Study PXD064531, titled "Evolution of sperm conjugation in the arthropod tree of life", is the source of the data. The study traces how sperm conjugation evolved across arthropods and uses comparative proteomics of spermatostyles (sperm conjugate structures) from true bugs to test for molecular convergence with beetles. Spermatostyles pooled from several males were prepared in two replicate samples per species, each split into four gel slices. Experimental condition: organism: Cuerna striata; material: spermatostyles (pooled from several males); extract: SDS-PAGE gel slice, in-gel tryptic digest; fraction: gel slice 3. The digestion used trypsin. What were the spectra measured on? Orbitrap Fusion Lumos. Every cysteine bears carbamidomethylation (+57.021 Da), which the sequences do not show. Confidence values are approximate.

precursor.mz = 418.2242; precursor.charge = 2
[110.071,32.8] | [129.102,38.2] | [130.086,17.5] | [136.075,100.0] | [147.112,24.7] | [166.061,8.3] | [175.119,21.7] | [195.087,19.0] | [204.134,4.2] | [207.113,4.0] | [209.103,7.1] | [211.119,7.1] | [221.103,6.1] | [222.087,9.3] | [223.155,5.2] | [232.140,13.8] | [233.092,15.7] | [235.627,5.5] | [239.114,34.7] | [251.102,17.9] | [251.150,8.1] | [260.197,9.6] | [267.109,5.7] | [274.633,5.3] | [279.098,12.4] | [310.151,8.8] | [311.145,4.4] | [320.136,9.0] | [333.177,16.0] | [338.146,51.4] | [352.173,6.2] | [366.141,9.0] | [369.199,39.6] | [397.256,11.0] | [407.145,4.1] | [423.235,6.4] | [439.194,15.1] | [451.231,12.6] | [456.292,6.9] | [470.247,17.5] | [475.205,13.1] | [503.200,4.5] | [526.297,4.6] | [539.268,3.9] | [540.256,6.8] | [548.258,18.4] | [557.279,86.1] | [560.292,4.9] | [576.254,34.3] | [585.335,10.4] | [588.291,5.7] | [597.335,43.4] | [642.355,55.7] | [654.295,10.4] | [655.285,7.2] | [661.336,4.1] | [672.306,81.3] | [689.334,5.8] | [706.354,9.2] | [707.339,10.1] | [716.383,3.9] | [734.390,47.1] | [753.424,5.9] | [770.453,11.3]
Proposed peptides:
1) THAEHIK (99%)
Modified residues: none | Theoretical neutral mass: 834.4348 Da | Mass error: -1.1 ppm | Intensity explained: 40% | Bonds covered: 6 of 6 | From protein: Glutamine synthetase (g.12758, A0A1B6FKB6) | Neutral mass: 834.434 Da | Order taken from the database: none
Peaks accounted for: 110.071 = imm. H | 129.102 = y1-H2O | 130.086 = y1-NH3 | 147.112 = y1 | 211.119 = a2 | 221.103 = b2-H2O | 239.114 = b2 | 260.197 = y2 | 310.151 = b3 | 320.136 = internal HAE-H2O | 338.146 = internal HAE | 397.256 = y3 | 439.194 = b4 | 451.231 = internal AEHI | 475.205 = internal HAEH | 526.297 = y4 | 548.258 = a5 | 576.254 = b5 | 597.335 = y5 | 661.336 = a6 | 689.334 = b6 | 716.383 = y6-H2O | 734.390 = y6
Probably mixed in: YDSTHGR/2 at m/z 418.19, with 175.119 = y1 | 232.140 = y2 | 279.098 = b2 | 369.199 = y3 | 470.247 = y4 | 557.279 = y5 | 672.306 = y6